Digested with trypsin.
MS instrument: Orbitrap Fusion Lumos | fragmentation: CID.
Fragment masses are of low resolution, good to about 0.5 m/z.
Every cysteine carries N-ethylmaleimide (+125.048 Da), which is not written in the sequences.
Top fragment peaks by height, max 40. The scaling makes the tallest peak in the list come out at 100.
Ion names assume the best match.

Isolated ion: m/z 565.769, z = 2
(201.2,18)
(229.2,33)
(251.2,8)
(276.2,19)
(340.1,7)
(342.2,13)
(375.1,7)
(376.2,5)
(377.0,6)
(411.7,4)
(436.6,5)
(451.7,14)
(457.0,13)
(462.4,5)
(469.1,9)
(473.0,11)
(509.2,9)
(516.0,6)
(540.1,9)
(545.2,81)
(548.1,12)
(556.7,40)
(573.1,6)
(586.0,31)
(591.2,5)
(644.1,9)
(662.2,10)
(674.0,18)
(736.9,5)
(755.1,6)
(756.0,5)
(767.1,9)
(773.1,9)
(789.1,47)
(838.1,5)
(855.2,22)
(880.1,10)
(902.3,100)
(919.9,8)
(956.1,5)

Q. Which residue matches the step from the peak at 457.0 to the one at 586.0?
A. The spacing of 129.0 matches glutamate (E), whose residue mass is 129.0.

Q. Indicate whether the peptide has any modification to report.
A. Negative.

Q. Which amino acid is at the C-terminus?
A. Arginine, i.e. R.

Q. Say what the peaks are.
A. 276.2 y2, 545.2 y5, 674.0 y6, 789.1 y7, 902.3 y8, 451.7 y8(2+), 229.2 b2, 342.2 b3, 457.0 b4, 586.0 b5, 855.2 b8, 201.2 a2, 556.7 precursor-H2O(2+)

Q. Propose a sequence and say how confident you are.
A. VEIDEPGDTR 0.99

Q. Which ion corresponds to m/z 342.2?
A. At m/z 342.2 the ion is b3, which denotes the first 3 residues (VEI), charge 1+.

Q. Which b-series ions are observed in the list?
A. b2, b3, b4, b5 and b8.